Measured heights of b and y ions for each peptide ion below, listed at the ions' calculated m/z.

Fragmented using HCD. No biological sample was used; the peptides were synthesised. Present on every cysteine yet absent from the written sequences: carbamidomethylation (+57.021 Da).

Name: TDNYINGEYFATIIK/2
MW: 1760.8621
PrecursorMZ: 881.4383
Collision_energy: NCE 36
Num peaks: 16
147.11 260 y1
217.08 599 b2
260.20 300 y2
331.12 999 b3
373.28 150 y3
474.33 290 y4
494.19 350 b4
545.37 210 y5
578.31 90 y10++
607.27 50 b5
692.43 120 y6
855.50 120 y7
984.54 40 y8
1041.56 160 y9
1155.60 240 y10
1268.69 120 y11

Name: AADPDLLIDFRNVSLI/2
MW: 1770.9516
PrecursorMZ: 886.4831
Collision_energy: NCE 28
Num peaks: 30
132.10 50 y1
143.08 180 b2
245.19 220 y2
258.11 380 b3
332.22 60 y3
355.16 30 b4
470.19 150 b5
583.27 500 b6
696.36 470 b7
701.43 150 y6
720.88 30 b13++
757.93 140 y13++
764.39 70 b14++
809.44 90 b8
815.45 20 y14++
820.94 20 b15++
848.50 699 y7
924.47 20 b9
963.53 889 y8
1071.54 20 b10
1076.61 999 y9
1189.69 709 y10
1227.64 20 b11
1302.78 180 y11
1341.68 40 b12
1417.80 100 y12
1440.75 80 b13
1514.86 180 y13
1527.78 70 b14
1629.88 30 y14

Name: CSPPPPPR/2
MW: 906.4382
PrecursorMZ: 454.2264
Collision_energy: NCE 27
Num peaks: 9
233.64 50 y4++
248.07 100 b2
282.17 160 y5++
330.70 999 y6++
345.12 30 b3
369.22 20 y3
466.28 130 y4
563.33 190 y5
660.38 330 y6

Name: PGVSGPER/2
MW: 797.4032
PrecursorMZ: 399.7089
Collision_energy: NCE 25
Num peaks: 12
155.08 539 b2
175.12 80 y1
254.15 290 b3
322.67 20 y6++
341.18 90 b4
398.20 30 b5
401.21 80 y3
458.24 300 y4
545.27 969 y5
624.30 30 b7
644.34 400 y6
701.36 999 y7

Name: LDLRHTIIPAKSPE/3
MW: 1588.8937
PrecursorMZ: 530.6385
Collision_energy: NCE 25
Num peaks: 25
148.06 20 y1
229.12 20 b2
245.11 160 y2
314.67 529 y6++
318.18 10 b5++
332.15 60 y3
368.71 290 b6++
371.21 100 y7++
425.25 799 b7++
460.24 30 y4
481.79 699 b8++
498.30 10 b4
530.32 30 b9++
565.84 10 b10++
628.33 999 y6
629.89 30 b11++
635.36 40 b5
673.40 90 b12++
681.40 20 y12++
736.41 70 b6
738.91 30 y13++
741.41 150 y7
849.49 160 b7
854.50 10 y8
962.58 120 b8

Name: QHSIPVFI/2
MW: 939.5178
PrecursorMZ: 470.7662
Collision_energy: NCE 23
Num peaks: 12
132.10 500 y1
266.12 60 b2
279.17 889 y2
282.15 120 b5++
331.68 50 b6++
353.16 40 b3
405.22 120 b7++
466.24 260 b4
475.29 90 y4
563.29 20 b5
662.36 999 b6
809.43 509 b7